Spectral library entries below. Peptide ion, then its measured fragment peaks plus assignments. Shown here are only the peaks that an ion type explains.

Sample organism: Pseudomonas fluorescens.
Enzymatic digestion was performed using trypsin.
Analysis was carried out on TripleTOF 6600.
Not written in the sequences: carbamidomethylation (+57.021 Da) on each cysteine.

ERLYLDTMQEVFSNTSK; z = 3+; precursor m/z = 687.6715
• [86.098, 0.202] "L/I immonium"
• [104.052, 0.083] "M immonium"
• [120.082, 0.053] "F immonium"
• [129.103, 0.139] "y1-H2O"
• [536.269, 0.286] "y5"
• [675.382, 0.065] "b5"
• [683.335, 1.000] "y6"
• [782.408, 0.620] "y7"
• [790.407, 0.356] "b6"
• [873.452, 0.122] "b7-H2O"
• [891.456, 0.507] "b7"
• [911.452, 0.384] "y8"
• [994.499, 0.067] "a8"
• [1004.476, 0.078] "b8-H2O"
• [1022.488, 0.602] "b8"
• [1039.515, 0.258] "y9"
• [1150.555, 0.084] "b9"
• [1279.600, 0.129] "b10"
Match confidence: 99%